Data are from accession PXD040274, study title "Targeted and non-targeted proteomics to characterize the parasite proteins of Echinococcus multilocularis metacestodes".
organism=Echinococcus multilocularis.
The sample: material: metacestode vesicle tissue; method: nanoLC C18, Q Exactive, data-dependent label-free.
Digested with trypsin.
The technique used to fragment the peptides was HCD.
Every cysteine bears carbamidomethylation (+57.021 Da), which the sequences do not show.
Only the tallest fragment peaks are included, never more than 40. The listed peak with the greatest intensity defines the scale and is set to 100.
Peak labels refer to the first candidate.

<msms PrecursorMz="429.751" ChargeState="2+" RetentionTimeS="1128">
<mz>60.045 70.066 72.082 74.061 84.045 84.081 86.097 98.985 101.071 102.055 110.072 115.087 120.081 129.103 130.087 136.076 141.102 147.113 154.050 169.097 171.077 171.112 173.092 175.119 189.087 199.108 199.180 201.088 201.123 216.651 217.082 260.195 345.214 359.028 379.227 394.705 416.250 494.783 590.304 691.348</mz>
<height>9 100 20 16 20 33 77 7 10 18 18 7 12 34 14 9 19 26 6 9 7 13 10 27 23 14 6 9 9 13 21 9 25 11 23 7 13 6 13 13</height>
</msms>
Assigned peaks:
  147.113 y(1) +K
  345.214 y(3) +PT
  416.250 y(4) +A
  217.082 b(2) +SE
  129.103 y(1)-H2O
  130.087 y(1)-NH3
  60.045 a(1)
  189.087 a(2)
  141.102 AP-CO internal
  169.097 AP internal
  171.112 PT-CO internal
  199.108 PT internal
  70.066 P immonium
  74.061 T immonium
  84.045 E-H2O immonium
  84.081 K-NH3 immonium
  86.097 L/I immonium
  102.055 E immonium
Hits:
#1 SELIAPTK [0.99]
PTMs: none; Cleavages seen: 4 of 7; Measured neutral mass: 857.487 Da